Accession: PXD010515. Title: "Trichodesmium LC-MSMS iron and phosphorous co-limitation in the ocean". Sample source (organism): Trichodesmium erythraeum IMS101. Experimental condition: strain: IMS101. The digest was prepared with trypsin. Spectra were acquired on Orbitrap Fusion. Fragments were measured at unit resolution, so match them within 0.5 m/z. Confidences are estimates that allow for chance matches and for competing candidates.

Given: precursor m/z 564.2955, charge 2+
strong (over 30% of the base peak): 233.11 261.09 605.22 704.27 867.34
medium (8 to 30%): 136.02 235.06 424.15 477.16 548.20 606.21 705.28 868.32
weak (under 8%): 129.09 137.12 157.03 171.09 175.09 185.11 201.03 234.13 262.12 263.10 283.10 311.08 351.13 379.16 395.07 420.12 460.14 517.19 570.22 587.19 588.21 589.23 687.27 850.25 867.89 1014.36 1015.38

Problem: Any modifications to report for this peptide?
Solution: No, none.

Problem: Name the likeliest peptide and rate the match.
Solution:
1) LFYVGAGTSGR, very strong, 99%

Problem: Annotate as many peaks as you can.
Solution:
- Imm-Y, 136.02
- y1-H2O, 157.03
- y1, 175.09
- a2, 233.11
- b2, 261.09
- y4, 420.12
- b3, 424.15
- y5-NH3, 460.14
- y5, 477.16
- y6, 548.20
- y7-H2O, 587.19
- y7-NH3, 588.21
- y7, 605.22
- y7 iso1, 606.21
- y8-NH3, 687.27
- y8, 704.27
- y8 iso1, 705.28
- y9-NH3, 850.25
- y9, 867.34
- y10, 1014.36
- y10 iso1, 1015.38

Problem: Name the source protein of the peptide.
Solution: N-acetylmuramic acid 6-phosphate etherase (murQ, Q119L1), residues 69 to 79.